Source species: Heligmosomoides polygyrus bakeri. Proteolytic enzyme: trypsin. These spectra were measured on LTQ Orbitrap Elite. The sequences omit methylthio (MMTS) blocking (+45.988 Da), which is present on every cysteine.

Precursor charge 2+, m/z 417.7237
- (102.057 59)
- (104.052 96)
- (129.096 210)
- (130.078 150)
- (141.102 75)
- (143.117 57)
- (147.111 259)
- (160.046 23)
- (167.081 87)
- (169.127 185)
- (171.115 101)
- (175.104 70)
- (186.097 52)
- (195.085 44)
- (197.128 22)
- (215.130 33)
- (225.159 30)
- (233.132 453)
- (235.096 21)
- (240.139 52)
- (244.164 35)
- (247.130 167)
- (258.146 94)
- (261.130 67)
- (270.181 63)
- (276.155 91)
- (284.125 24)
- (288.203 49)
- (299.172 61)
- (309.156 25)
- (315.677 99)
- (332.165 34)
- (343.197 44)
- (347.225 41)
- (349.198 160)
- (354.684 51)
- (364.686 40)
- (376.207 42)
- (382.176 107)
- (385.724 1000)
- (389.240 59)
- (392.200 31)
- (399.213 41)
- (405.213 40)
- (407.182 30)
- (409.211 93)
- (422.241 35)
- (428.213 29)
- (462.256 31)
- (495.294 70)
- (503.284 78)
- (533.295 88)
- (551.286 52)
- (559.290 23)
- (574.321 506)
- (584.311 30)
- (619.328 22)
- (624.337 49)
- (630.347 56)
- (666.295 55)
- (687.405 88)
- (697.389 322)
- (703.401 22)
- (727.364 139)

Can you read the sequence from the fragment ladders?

The precursor at m/z 417.7237 with charge 2+ has a neutral mass of 833.433 Da.

Here is the y series, read from the C-terminus and starting from water plus a proton (19.018):
y1 147.111: +128.093 = K
y2 276.155: +129.044 = E
y3 389.240: +113.085 = L/I
y4 503.284: +114.044 = N
y5 574.321: +71.037 = A
y6 687.405: +113.084 = L/I
From the last y ion to the intact peptide (MH+): 147.04 = M(+15.99)

Here is the b series, read from the N-terminus and starting from a proton (1.007):
b2 261.130: +260.123 = a gap that may be L/I + M(+15.99), or P + Y (this step gives no order)
b3 332.165: +71.035 = A
b5 559.290: +227.125 = a gap that may be A + R, or L/I + N, or Q + V (this step gives no order)
From the final b ion to the whole peptide (MH+ minus water): 257.14 = a gap that may be E + K, or R + T (this step gives no order)

Matched peptide: M(ox)IANLEK. Calculated mass: 833.432 Da. The mass differences alone cannot distinguish L from I.

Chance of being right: 0.99
What each peak is: y1 +K 147.111, y2 +E 276.155, y3 +L 389.240, y4 +N 503.284, y5 +A 574.321, y6 +I 687.405, b2 +M(ox)I 261.130, b3 +A 332.165, b5 +NL 559.290, y2-H2O 258.146, b2-CH4SO 197.128, b5-CH4SO 495.294, b6-CH4SO 624.337, a2 233.132, precursor-CH4SO++ 385.724, precursor-NH3++ 409.211, internal IAN 299.172, internal ANLE 428.213, imm(M) 104.052